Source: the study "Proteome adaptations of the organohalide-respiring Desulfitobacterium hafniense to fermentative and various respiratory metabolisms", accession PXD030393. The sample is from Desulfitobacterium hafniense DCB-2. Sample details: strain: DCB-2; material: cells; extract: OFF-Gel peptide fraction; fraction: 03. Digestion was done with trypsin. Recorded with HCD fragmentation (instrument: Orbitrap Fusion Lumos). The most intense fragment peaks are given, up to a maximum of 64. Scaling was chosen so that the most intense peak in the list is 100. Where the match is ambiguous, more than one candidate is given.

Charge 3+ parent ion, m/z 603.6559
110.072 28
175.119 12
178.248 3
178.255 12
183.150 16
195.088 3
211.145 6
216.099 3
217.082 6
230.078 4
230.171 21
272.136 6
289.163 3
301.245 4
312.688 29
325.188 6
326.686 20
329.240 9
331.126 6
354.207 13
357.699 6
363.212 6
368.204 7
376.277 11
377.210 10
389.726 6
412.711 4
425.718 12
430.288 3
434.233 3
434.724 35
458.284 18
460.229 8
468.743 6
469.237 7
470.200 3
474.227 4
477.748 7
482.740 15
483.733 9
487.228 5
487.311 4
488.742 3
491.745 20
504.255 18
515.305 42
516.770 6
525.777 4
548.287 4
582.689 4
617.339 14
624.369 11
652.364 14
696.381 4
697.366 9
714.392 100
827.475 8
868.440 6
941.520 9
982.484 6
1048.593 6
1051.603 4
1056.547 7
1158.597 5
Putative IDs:
  [+229.1629]-VEGHTDNLPINTNR: high
PTMs: a TMT 6/10/11-plex tag on the N-terminus; Theoretical neutral mass: 1807.9380 Da; Mass error: +4.4 ppm; Bond coverage: 12 of 13; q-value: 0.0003; Source protein: OmpA/MotB domain protein (Dhaf_4200, B8FTW5); Protein positions: 178-191; Species: Desulfitobacterium hafniense; Stretches of unproven order: N11-T12
Explained peaks:
110.072 28 immonium H
175.119 12 y1
178.248 3 ?
178.255 12 ?
183.150 16 int(LP-CO)
195.088 3 int(GH)
211.145 6 int(LP)
216.099 3 int(NT)
217.082 6 int(TD)
230.078 4 int(DN)
230.171 21 whole tag
272.136 6 y2-NH3
289.163 3 y2
301.245 4 a1
312.688 29 ?
325.188 6 int(NLP)
326.686 20 b4 2+
329.240 9 b1
331.126 6 int(TDN)
354.207 13 ?
357.699 6 y6 2+
363.212 6 ?
368.204 7 b5-H2O 2+
376.277 11 ?
377.210 10 b5 2+
389.726 6 ?
412.711 4 ?
425.718 12 b6-H2O 2+
430.288 3 a2
434.233 3 ?
434.724 35 b6 2+
458.284 18 b2
460.229 8 ?
468.743 6 ?
469.237 7 ?
470.200 3 ?
474.227 4 ?
477.748 7 ?
482.740 15 b7-H2O 2+
483.733 9 ?
487.228 5 y4-NH3
487.311 4 a3
488.742 3 ?
491.745 20 b7 2+
504.255 18 y4
515.305 42 b3
516.770 6 ?
525.777 4 ?
548.287 4 b8 2+
582.689 4 ?
617.339 14 y5
624.369 11 a4
652.364 14 b4
696.381 4 y6-H2O
697.366 9 y6-NH3
714.392 100 y6
827.475 8 y7
868.440 6 b6
941.520 9 y8
982.484 6 b7
1048.593 6 ?
1051.603 4 ?
1056.547 7 y9
1158.597 5 ?